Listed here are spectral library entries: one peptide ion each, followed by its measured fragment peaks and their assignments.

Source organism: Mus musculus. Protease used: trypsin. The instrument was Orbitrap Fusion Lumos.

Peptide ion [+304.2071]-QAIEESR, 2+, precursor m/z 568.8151
m/z = 110.071; h = 68
m/z = 112.087; h = 58; annotation = Imm-R-NH3
m/z = 115.086; h = 36
m/z = 116.070; h = 53
m/z = 120.080; h = 18
m/z = 157.097; h = 19
m/z = 157.108; h = 17; annotation = y1-H2O
m/z = 157.133; h = 30
m/z = 158.092; h = 172; annotation = y1-NH3
m/z = 175.118; h = 388; annotation = y1
m/z = 178.064; h = 25
m/z = 181.587; h = 20
m/z = 185.092; h = 30
m/z = 185.128; h = 35
m/z = 186.086; h = 18
m/z = 194.647; h = 77
m/z = 198.087; h = 18
m/z = 200.102; h = 20
m/z = 202.118; h = 30
m/z = 204.110; h = 35
m/z = 209.092; h = 18
m/z = 217.081; h = 18
m/z = 227.113; h = 19
m/z = 230.170; h = 117
m/z = 231.671; h = 34
m/z = 232.176; h = 26
m/z = 241.081; h = 29
m/z = 243.133; h = 33
m/z = 244.140; h = 25; annotation = y2-H2O
m/z = 245.124; h = 127; annotation = y2-NH3
m/z = 248.193; h = 18
m/z = 255.144; h = 92
m/z = 259.092; h = 34
m/z = 262.150; h = 600; annotation = y2
m/z = 272.171; h = 86
m/z = 275.146; h = 38
m/z = 280.179; h = 39
m/z = 300.119; h = 74
m/z = 305.214; h = 242; annotation = intact tag
m/z = 314.170; h = 35; annotation = int. AIE
m/z = 332.164; h = 35
m/z = 346.183; h = 46
m/z = 356.156; h = 47
m/z = 369.187; h = 37
m/z = 373.182; h = 31; annotation = y3-H2O
m/z = 374.167; h = 32; annotation = y3-NH3
m/z = 375.180; h = 32
m/z = 385.208; h = 26
m/z = 386.214; h = 49
m/z = 388.287; h = 129
m/z = 391.193; h = 182; annotation = y3
m/z = 405.277; h = 41; annotation = a1
m/z = 433.273; h = 246; annotation = b1
m/z = 451.319; h = 60
m/z = 460.268; h = 24
m/z = 462.274; h = 23
m/z = 473.303; h = 27
m/z = 476.314; h = 32; annotation = a2
m/z = 490.330; h = 185
m/z = 503.209; h = 26; annotation = y4-NH3
m/z = 504.309; h = 314; annotation = b2
m/z = 504.820; h = 20
m/z = 515.256; h = 44
m/z = 515.361; h = 18
m/z = 520.235; h = 49; annotation = y4
m/z = 559.351; h = 48
m/z = 559.808; h = 17; annotation = prec-H2O++
m/z = 589.398; h = 47; annotation = a3
m/z = 617.393; h = 129; annotation = b3
m/z = 622.365; h = 42
m/z = 628.340; h = 153
m/z = 633.319; h = 46; annotation = y5
m/z = 650.360; h = 35
m/z = 687.330; h = 27; annotation = y6-NH3
m/z = 704.355; h = 115; annotation = y6
m/z = 718.439; h = 19; annotation = a4
m/z = 729.366; h = 55
m/z = 743.366; h = 60
m/z = 746.435; h = 138; annotation = b4
m/z = 778.417; h = 20
m/z = 830.398; h = 118
m/z = 832.412; h = 28
m/z = 847.482; h = 22; annotation = a5
m/z = 875.476; h = 65; annotation = b5
m/z = 889.434; h = 44
m/z = 907.456; h = 101
m/z = 919.465; h = 21
m/z = 921.468; h = 26
m/z = 927.450; h = 207
m/z = 959.462; h = 99
m/z = 962.473; h = 82
m/z = 963.477; h = 115
m/z = 964.477; h = 182
m/z = 976.487; h = 209
m/z = 977.484; h = 213
m/z = 979.494; h = 406
m/z = 980.498; h = 441
m/z = 981.500; h = 1000
m/z = 1006.487; h = 184
m/z = 1038.480; h = 37
Reliability: almost certain, 99%

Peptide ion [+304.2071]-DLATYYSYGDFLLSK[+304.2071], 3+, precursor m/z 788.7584
m/z = 110.071; h = 94
m/z = 120.080; h = 491; annotation = Imm-F
m/z = 136.075; h = 1000; annotation = Imm-Y
m/z = 155.081; h = 87
m/z = 159.091; h = 122
m/z = 166.086; h = 36
m/z = 167.081; h = 44
m/z = 169.097; h = 39
m/z = 169.133; h = 54
m/z = 175.118; h = 146
m/z = 181.096; h = 36
m/z = 183.149; h = 75
m/z = 187.107; h = 46
m/z = 197.128; h = 74
m/z = 200.102; h = 34
m/z = 201.123; h = 54; annotation = int. LS
m/z = 211.143; h = 64
m/z = 213.086; h = 66
m/z = 223.107; h = 154; annotation = int. YS-CO
m/z = 227.102; h = 60
m/z = 228.133; h = 74
m/z = 230.169; h = 275
m/z = 232.176; h = 67
m/z = 233.091; h = 43; annotation = int. YS-H2O
m/z = 233.164; h = 40
m/z = 235.107; h = 63
m/z = 237.122; h = 44
m/z = 240.097; h = 39
m/z = 251.102; h = 94; annotation = int. YS
m/z = 254.149; h = 45
m/z = 262.151; h = 45
m/z = 286.121; h = 58
m/z = 305.214; h = 387; annotation = intact tag
m/z = 311.171; h = 51
m/z = 323.224; h = 111
m/z = 336.118; h = 159; annotation = int. YGD
m/z = 340.149; h = 94
m/z = 340.186; h = 37
m/z = 344.204; h = 39
m/z = 357.194; h = 44
m/z = 388.287; h = 277
m/z = 396.154; h = 62
m/z = 397.171; h = 201
m/z = 404.282; h = 59
m/z = 415.160; h = 93
m/z = 415.182; h = 71
m/z = 418.297; h = 82
m/z = 420.240; h = 223; annotation = b1
m/z = 423.150; h = 81; annotation = int. SYGD
m/z = 451.319; h = 965; annotation = y1
m/z = 452.281; h = 64
m/z = 456.252; h = 53
m/z = 461.303; h = 112
m/z = 484.257; h = 37
m/z = 505.330; h = 36; annotation = a2
m/z = 533.325; h = 173; annotation = b2
m/z = 537.277; h = 50
m/z = 538.351; h = 800; annotation = y2
m/z = 542.788; h = 37
m/z = 546.393; h = 58
m/z = 548.372; h = 150
m/z = 550.387; h = 137
m/z = 552.366; h = 46
m/z = 559.787; h = 38
m/z = 564.403; h = 55
m/z = 574.387; h = 43
m/z = 604.361; h = 436; annotation = b3
m/z = 618.376; h = 61
m/z = 651.435; h = 533; annotation = y3
m/z = 661.383; h = 57
m/z = 662.419; h = 34
m/z = 679.432; h = 37
m/z = 687.399; h = 411; annotation = b4-H2O
m/z = 705.409; h = 630; annotation = b4
m/z = 764.520; h = 129; annotation = y4
m/z = 780.363; h = 33
m/z = 801.445; h = 83
m/z = 805.478; h = 48
m/z = 822.467; h = 102
m/z = 830.440; h = 34; annotation = y11++
m/z = 833.468; h = 85
m/z = 840.479; h = 89; annotation = a5
m/z = 849.507; h = 37
m/z = 850.461; h = 377; annotation = b5-H2O
m/z = 858.408; h = 55
m/z = 868.472; h = 564; annotation = b5
m/z = 881.526; h = 54
m/z = 911.585; h = 42; annotation = y5
m/z = 932.538; h = 45
m/z = 971.491; h = 73
m/z = 1003.540; h = 68; annotation = a6
m/z = 1031.534; h = 242; annotation = b6
m/z = 1100.557; h = 380; annotation = b7-H2O
m/z = 1118.567; h = 185; annotation = b7
m/z = 1125.618; h = 53
m/z = 1403.750; h = 63
m/z = 1416.760; h = 182
m/z = 1419.768; h = 861
m/z = 1453.676; h = 106; annotation = b10
m/z = 1576.891; h = 246
Reliability: almost certain, 99%

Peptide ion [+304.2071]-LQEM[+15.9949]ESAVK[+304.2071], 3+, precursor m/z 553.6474
m/z = 110.071; h = 102
m/z = 143.118; h = 22
m/z = 153.065; h = 15
m/z = 159.076; h = 22; annotation = int. SA
m/z = 167.081; h = 30
m/z = 171.076; h = 27
m/z = 175.119; h = 30
m/z = 181.061; h = 17
m/z = 195.076; h = 69
m/z = 195.087; h = 15
m/z = 195.655; h = 16
m/z = 196.060; h = 17
m/z = 199.071; h = 39
m/z = 213.087; h = 95
m/z = 230.170; h = 150
m/z = 232.176; h = 32
m/z = 241.081; h = 49
m/z = 258.108; h = 17; annotation = int. QE
m/z = 259.074; h = 146; annotation = int. EM[+15.9949]-H2O
m/z = 265.169; h = 35
m/z = 270.108; h = 21
m/z = 275.697; h = 17; annotation = y2++
m/z = 277.085; h = 197; annotation = int. EM[+15.9949]
m/z = 282.108; h = 19
m/z = 305.214; h = 173; annotation = intact tag
m/z = 323.224; h = 36
m/z = 324.119; h = 67
m/z = 328.096; h = 15
m/z = 329.198; h = 29
m/z = 346.106; h = 50
m/z = 348.205; h = 24
m/z = 371.208; h = 50
m/z = 388.117; h = 89
m/z = 388.287; h = 43
m/z = 390.303; h = 148; annotation = a1
m/z = 402.715; h = 23
m/z = 403.208; h = 23
m/z = 405.143; h = 26; annotation = int. QEM[+15.9949]
m/z = 418.298; h = 690; annotation = b1
m/z = 435.237; h = 26
m/z = 435.324; h = 70
m/z = 450.316; h = 39
m/z = 451.319; h = 1000; annotation = y1
m/z = 457.138; h = 18
m/z = 461.303; h = 19
m/z = 469.748; h = 32
m/z = 471.238; h = 15
m/z = 487.262; h = 15
m/z = 514.270; h = 16
m/z = 518.361; h = 51; annotation = a2
m/z = 531.381; h = 42
m/z = 545.354; h = 28
m/z = 546.356; h = 819; annotation = b2
m/z = 549.284; h = 63
m/z = 549.386; h = 19
m/z = 550.388; h = 543; annotation = y2
m/z = 557.266; h = 21
m/z = 614.383; h = 25
m/z = 618.413; h = 18
m/z = 619.417; h = 42
m/z = 621.425; h = 253; annotation = y3
m/z = 647.404; h = 135; annotation = a3
m/z = 648.352; h = 20
m/z = 658.372; h = 54; annotation = b3-NH3
m/z = 671.404; h = 70
m/z = 674.398; h = 35
m/z = 675.399; h = 881; annotation = b3
m/z = 690.446; h = 25; annotation = y4-H2O
m/z = 708.456; h = 150; annotation = y4
m/z = 712.430; h = 40
m/z = 718.377; h = 23
m/z = 735.383; h = 26
m/z = 736.386; h = 49
m/z = 758.435; h = 71; annotation = b4-CH4SO
m/z = 776.444; h = 15
m/z = 819.486; h = 28; annotation = y5-H2O
m/z = 822.433; h = 187; annotation = b4
m/z = 831.459; h = 18
m/z = 837.498; h = 43; annotation = y5
m/z = 852.443; h = 36
m/z = 859.483; h = 86
m/z = 876.508; h = 26
m/z = 887.478; h = 112; annotation = b5-CH4SO
m/z = 932.527; h = 49
m/z = 939.471; h = 36
m/z = 945.537; h = 42
m/z = 946.516; h = 38
m/z = 946.537; h = 66
m/z = 947.542; h = 72
m/z = 948.545; h = 119
m/z = 949.548; h = 145
m/z = 950.551; h = 359
m/z = 951.477; h = 39; annotation = b5
m/z = 956.499; h = 194
m/z = 974.512; h = 80; annotation = b6-CH4SO
m/z = 1020.494; h = 20; annotation = b6-H2O
m/z = 1038.508; h = 25; annotation = b6
m/z = 1105.671; h = 331
m/z = 1109.544; h = 22; annotation = b7
m/z = 1218.768; h = 21
Reliability: almost certain, 99%

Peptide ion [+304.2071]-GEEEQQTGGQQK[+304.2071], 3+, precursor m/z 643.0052
m/z = 110.071; h = 17
m/z = 157.133; h = 54
m/z = 159.076; h = 155
m/z = 167.081; h = 14
m/z = 173.149; h = 22
m/z = 175.119; h = 25
m/z = 175.156; h = 12
m/z = 185.091; h = 53
m/z = 185.128; h = 20
m/z = 186.087; h = 24
m/z = 195.076; h = 18
m/z = 199.071; h = 11
m/z = 212.102; h = 34
m/z = 213.086; h = 17
m/z = 215.139; h = 13
m/z = 230.113; h = 185
m/z = 230.170; h = 220
m/z = 232.176; h = 40
m/z = 233.124; h = 12
m/z = 239.113; h = 15
m/z = 240.097; h = 87
m/z = 241.081; h = 27
m/z = 243.108; h = 17; annotation = int. GGQ
m/z = 243.133; h = 14
m/z = 248.193; h = 13
m/z = 258.108; h = 17
m/z = 270.108; h = 16
m/z = 281.679; h = 22; annotation = y2-NH3++
m/z = 305.214; h = 196; annotation = intact tag
m/z = 315.202; h = 24
m/z = 321.209; h = 291
m/z = 337.195; h = 28
m/z = 344.156; h = 17; annotation = int. QTGG
m/z = 345.216; h = 25
m/z = 348.256; h = 50
m/z = 351.129; h = 21
m/z = 359.156; h = 20
m/z = 362.235; h = 65; annotation = b1
m/z = 375.184; h = 16
m/z = 376.251; h = 130
m/z = 388.287; h = 104
m/z = 446.254; h = 40
m/z = 450.316; h = 15
m/z = 451.319; h = 416; annotation = y1
m/z = 452.270; h = 13
m/z = 463.283; h = 24; annotation = a2
m/z = 476.315; h = 21
m/z = 491.277; h = 141; annotation = b2
m/z = 504.309; h = 79
m/z = 538.351; h = 71
m/z = 561.330; h = 18
m/z = 561.367; h = 17; annotation = y2-H2O
m/z = 562.351; h = 93; annotation = y2-NH3
m/z = 565.362; h = 100
m/z = 579.377; h = 139; annotation = y2
m/z = 592.325; h = 53; annotation = a3
m/z = 602.309; h = 13; annotation = b3-H2O
m/z = 609.388; h = 166
m/z = 620.320; h = 286; annotation = b3
m/z = 676.357; h = 173
m/z = 690.409; h = 22; annotation = y3-NH3
m/z = 707.436; h = 12; annotation = y3
m/z = 721.367; h = 54; annotation = a4
m/z = 724.414; h = 28
m/z = 725.393; h = 25
m/z = 726.395; h = 30
m/z = 731.352; h = 24; annotation = b4-H2O
m/z = 747.393; h = 51
m/z = 749.362; h = 265; annotation = b4
m/z = 764.457; h = 36; annotation = y4
m/z = 766.389; h = 34
m/z = 781.436; h = 68
m/z = 804.451; h = 11; annotation = y5-NH3
m/z = 806.430; h = 12
m/z = 808.364; h = 15
m/z = 812.424; h = 51
m/z = 813.426; h = 76
m/z = 821.478; h = 58; annotation = y5
m/z = 831.415; h = 11
m/z = 834.425; h = 56
m/z = 849.425; h = 35; annotation = a5
m/z = 852.436; h = 29
m/z = 877.420; h = 140; annotation = b5
m/z = 891.486; h = 11
m/z = 892.469; h = 23
m/z = 894.444; h = 23
m/z = 900.454; h = 23
m/z = 909.494; h = 67
m/z = 922.525; h = 28; annotation = y6
m/z = 924.457; h = 11
m/z = 941.465; h = 19
m/z = 942.468; h = 52
m/z = 980.530; h = 50
m/z = 1005.477; h = 38; annotation = b6
m/z = 1053.569; h = 13
m/z = 1055.574; h = 53
m/z = 1111.597; h = 143
m/z = 1129.618; h = 1000
m/z = 1267.715; h = 17
m/z = 1284.739; h = 342
Reliability: almost certain, 99%

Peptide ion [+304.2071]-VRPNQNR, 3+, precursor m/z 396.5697
m/z = 110.071; h = 113
m/z = 112.087; h = 168; annotation = Imm-R-NH3
m/z = 113.071; h = 38
m/z = 115.086; h = 134
m/z = 116.070; h = 62
m/z = 118.062; h = 39
m/z = 120.068; h = 56
m/z = 136.075; h = 42
m/z = 140.081; h = 45
m/z = 145.081; h = 31
m/z = 147.088; h = 28
m/z = 147.125; h = 56
m/z = 149.095; h = 34
m/z = 150.098; h = 48
m/z = 151.095; h = 44
m/z = 155.081; h = 30
m/z = 157.108; h = 47; annotation = y1-H2O
m/z = 158.092; h = 134; annotation = y1-NH3
m/z = 166.061; h = 29
m/z = 175.119; h = 506; annotation = y1
m/z = 177.090; h = 31
m/z = 188.647; h = 75
m/z = 195.076; h = 34
m/z = 212.102; h = 132
m/z = 213.086; h = 43
m/z = 221.172; h = 33
m/z = 222.169; h = 36
m/z = 226.082; h = 37
m/z = 229.129; h = 38
m/z = 230.170; h = 63
m/z = 237.134; h = 40
m/z = 238.082; h = 33
m/z = 239.150; h = 50
m/z = 243.108; h = 38
m/z = 255.108; h = 46
m/z = 255.145; h = 82
m/z = 272.135; h = 99; annotation = y2-NH3
m/z = 272.171; h = 210
m/z = 289.161; h = 81; annotation = y2
m/z = 305.214; h = 236; annotation = intact tag
m/z = 323.134; h = 45
m/z = 323.224; h = 40
m/z = 340.161; h = 97; annotation = int. PNQ
m/z = 342.176; h = 34
m/z = 359.203; h = 44
m/z = 376.287; h = 90; annotation = a1
m/z = 386.237; h = 67
m/z = 392.246; h = 42
m/z = 400.193; h = 70; annotation = y3-NH3
m/z = 403.258; h = 44
m/z = 404.282; h = 158; annotation = b1
m/z = 405.263; h = 51
m/z = 417.220; h = 99; annotation = y3
m/z = 421.309; h = 59
m/z = 434.257; h = 34
m/z = 451.319; h = 132
m/z = 454.204; h = 38; annotation = int. PNQN
m/z = 497.210; h = 48
m/z = 505.770; h = 35
m/z = 514.236; h = 118; annotation = y4-NH3
m/z = 515.362; h = 29
m/z = 521.288; h = 43
m/z = 531.263; h = 169; annotation = y4
m/z = 542.231; h = 62
m/z = 543.357; h = 139; annotation = b2-NH3
m/z = 548.372; h = 30
m/z = 560.383; h = 62; annotation = b2
m/z = 577.236; h = 28
m/z = 593.279; h = 33
m/z = 594.262; h = 89
m/z = 610.305; h = 53
m/z = 611.289; h = 264; annotation = y5-NH3
m/z = 616.360; h = 50
m/z = 628.315; h = 1000; annotation = y5
m/z = 632.320; h = 39
m/z = 633.320; h = 76
m/z = 635.328; h = 103
m/z = 637.334; h = 125
m/z = 707.357; h = 72
m/z = 733.337; h = 36
m/z = 742.405; h = 102
m/z = 750.363; h = 141
m/z = 767.389; h = 361; annotation = y6-NH3
m/z = 784.415; h = 35; annotation = y6
m/z = 788.505; h = 38
m/z = 830.466; h = 34
m/z = 849.432; h = 33
m/z = 854.441; h = 30
m/z = 858.450; h = 79
m/z = 866.457; h = 118
m/z = 871.542; h = 46
m/z = 875.471; h = 29
m/z = 876.473; h = 59
m/z = 940.504; h = 46
m/z = 985.581; h = 40
m/z = 997.518; h = 83
m/z = 1014.545; h = 349
m/z = 1027.557; h = 111
m/z = 1031.569; h = 553
m/z = 1187.691; h = 50; annotation = prec
Reliability: almost certain, 99%